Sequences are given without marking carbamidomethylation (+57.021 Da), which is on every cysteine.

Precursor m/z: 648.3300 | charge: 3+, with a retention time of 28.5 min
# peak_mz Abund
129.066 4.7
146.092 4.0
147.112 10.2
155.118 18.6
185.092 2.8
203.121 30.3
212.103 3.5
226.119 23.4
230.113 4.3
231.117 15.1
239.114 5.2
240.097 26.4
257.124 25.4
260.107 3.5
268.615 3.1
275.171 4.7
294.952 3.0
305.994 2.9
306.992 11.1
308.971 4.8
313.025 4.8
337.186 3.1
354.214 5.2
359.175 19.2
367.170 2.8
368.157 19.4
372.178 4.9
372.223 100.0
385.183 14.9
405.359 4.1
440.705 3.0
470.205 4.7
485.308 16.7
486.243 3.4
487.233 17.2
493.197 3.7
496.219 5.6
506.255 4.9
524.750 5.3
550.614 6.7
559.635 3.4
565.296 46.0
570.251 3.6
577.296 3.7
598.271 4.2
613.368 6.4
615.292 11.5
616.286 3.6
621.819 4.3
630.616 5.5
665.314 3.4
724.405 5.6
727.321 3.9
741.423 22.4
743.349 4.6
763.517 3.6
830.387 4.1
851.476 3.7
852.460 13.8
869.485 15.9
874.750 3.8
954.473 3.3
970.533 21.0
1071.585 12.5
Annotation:
147.112,y1
203.121,a2
212.103,int(QT-H2O)
226.119,int(PQ)
230.113,int(QT)
231.117,b2
257.124,int(QQ)
260.107,int(MQ)
275.171,y2
354.214,y3-H2O
359.175,b3
372.223,y3
385.183,int(QQQ)
470.205,b4-NH3
485.308,y4
487.233,b4
598.271,b5-NH3
613.368,y5
615.292,b5
724.405,y6-NH3
741.423,y6
743.349,b6
852.460,y7-NH3
869.485,y7
970.533,y8
1071.585,y9
Proposed peptides: {"VMQQQQQTTQQQLPQK with an M+1 precursor": "strong"}
Modified residues: none | Chemical formula: C80H136N26O28S | Matched intensity: 62% | Bonds covered: 14 of 15 | Source protein: Splicing factor 3A subunit 1 (SF3A1, Q15459) | Observed mass: 1941.968 Da (M+1 peak)

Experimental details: The sample was taken from Homo sapiens. The sample was digested using trypsin. Fragmentation was done with HCD.